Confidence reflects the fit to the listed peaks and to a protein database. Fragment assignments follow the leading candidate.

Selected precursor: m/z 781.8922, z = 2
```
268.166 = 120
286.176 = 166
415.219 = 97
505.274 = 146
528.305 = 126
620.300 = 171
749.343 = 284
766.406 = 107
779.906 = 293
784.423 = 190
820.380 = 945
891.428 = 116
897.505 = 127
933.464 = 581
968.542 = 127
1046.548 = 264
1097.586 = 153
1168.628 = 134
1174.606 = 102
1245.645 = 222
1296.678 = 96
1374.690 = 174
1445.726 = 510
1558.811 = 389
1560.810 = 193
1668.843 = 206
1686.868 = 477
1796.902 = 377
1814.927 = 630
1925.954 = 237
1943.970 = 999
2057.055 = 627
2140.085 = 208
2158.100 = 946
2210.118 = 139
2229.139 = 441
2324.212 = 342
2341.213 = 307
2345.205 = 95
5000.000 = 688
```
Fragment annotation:
  891.428 y7
Likeliest peptide: TLEQTVQQLMDEK
Confidence: low, 60%
Neutral mass: 1561.770 Da

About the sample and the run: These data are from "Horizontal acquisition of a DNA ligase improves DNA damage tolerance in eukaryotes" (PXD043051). The analysed material came from Adineta vaga. Recorded for this sample: material: whole animal soluble protein extract. Digest: trypsin. Measured on timsTOF Pro.